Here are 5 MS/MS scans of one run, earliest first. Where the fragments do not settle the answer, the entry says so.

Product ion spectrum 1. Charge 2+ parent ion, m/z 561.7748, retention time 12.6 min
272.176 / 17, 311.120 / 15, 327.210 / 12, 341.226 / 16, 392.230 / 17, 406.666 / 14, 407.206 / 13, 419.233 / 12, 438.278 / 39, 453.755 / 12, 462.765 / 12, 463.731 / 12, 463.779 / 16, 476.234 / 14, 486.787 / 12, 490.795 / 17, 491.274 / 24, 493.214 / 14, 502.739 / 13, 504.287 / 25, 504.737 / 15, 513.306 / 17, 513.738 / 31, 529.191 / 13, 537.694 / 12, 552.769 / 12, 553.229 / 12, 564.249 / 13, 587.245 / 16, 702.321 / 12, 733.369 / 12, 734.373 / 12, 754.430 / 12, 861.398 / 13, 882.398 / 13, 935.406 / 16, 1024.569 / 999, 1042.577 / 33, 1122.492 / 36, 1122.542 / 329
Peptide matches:
  T(ph)ASLNQRPR - about even, 45%
  TAS(ph)LNQRPR - about even, 40%
Precursor neutral mass: 1121.535 Da
Assigned peaks, assuming the first: 1122.54 precursor; 392.23 y6++; 272.18 y2; 552.77 precursor-H2O++

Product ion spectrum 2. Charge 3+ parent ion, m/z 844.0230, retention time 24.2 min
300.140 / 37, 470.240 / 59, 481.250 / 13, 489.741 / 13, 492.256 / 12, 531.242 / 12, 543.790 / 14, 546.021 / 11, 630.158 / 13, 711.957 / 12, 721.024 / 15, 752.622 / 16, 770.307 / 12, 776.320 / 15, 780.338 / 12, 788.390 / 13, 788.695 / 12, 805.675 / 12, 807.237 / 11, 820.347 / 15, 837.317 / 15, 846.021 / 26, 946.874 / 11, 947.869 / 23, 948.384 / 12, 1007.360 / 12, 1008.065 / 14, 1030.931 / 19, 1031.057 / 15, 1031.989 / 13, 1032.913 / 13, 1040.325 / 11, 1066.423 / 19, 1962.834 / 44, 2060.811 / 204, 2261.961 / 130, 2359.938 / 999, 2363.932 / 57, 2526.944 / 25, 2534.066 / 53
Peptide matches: none found
Precursor neutral mass: 2529.047 Da

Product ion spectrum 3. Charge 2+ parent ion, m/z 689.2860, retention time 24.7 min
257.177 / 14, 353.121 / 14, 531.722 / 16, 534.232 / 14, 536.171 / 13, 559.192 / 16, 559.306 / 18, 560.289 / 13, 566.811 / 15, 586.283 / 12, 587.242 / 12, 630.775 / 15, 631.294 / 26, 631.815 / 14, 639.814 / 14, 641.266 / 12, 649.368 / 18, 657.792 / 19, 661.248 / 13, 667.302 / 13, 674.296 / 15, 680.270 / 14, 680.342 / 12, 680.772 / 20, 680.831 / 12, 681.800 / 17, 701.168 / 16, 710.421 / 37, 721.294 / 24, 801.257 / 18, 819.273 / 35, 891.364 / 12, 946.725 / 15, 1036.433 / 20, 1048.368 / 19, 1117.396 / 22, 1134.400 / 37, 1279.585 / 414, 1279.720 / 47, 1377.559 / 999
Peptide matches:
  KGS(ph)GDYMPMSPK - highly likely, 85%
PTMs: phosphorylation on S3 | Precursor neutral mass: 1376.557 Da
Assigned peaks: 1377.56 precursor; 1134.40 b10; 819.27 b7; 721.29 b7-H3PO4; 680.77 precursor-NH3++; 1036.43 b10-H3PO4; 801.26 b7-H2O; 559.19 b10-NH3++; 680.27 precursor-H2O++; 353.12 b3

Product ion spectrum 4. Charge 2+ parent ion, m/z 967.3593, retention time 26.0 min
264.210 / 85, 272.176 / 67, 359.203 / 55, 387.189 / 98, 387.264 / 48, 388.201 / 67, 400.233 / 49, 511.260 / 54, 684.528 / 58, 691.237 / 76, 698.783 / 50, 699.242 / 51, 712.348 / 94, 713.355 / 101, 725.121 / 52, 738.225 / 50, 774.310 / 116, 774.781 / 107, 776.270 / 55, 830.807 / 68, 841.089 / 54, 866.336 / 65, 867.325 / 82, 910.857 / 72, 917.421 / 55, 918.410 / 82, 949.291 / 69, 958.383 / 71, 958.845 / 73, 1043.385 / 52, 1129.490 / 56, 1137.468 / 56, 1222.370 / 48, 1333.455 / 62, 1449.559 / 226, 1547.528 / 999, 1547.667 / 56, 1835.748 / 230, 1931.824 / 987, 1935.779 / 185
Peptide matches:
  DSAIPVES(ph)DT(ph)DDEGAPR - highly likely, 90%
PTMs: phosphorylation on S8 and phosphorylation on T10 | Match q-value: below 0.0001 | Precursor neutral mass: 1932.704 Da
Assigned peaks: 1547.53 y13; 1449.56 y13-H3PO4; 387.19 b4; 712.35 b7; 958.85 precursor-NH3++; 830.81 y14++; 272.18 y2; 866.34 y15++; 511.26 y5-H2O; 400.23 y4; 1222.37 y10

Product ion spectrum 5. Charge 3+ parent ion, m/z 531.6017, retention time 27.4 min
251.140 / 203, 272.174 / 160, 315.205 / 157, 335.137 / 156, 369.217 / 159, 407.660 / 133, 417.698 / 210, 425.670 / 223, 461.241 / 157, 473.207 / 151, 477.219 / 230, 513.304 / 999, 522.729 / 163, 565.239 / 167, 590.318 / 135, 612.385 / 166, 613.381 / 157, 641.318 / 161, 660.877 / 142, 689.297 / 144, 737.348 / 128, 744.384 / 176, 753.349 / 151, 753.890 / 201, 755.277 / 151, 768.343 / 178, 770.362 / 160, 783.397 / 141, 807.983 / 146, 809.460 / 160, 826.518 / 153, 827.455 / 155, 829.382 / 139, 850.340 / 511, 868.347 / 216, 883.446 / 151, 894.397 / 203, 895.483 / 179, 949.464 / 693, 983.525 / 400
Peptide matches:
  SSGKT(ph)PETLVPTAPK - more likely than not, 80%
Precursor neutral mass: 1591.783 Da
Assigned peaks: 513.30 y5; 850.34 b8-H2O; 425.67 b8-H2O++; 868.35 b8; 744.38 y14-H2O++; 770.36 b8-H3PO4; 315.21 y3; 826.52 y8; 883.45 b9-H3PO4; 660.88 y13-H3PO4++

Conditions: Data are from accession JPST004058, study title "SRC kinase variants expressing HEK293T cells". Derived from Homo sapiens. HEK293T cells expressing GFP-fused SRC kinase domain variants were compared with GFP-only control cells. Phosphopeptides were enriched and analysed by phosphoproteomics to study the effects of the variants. Sample details: strain: HEK293T; material: cell lysate; extract: TiO2 phosphopeptide enrichment; genotype: GFP only (control). Proteins were cut into peptides with trypsin.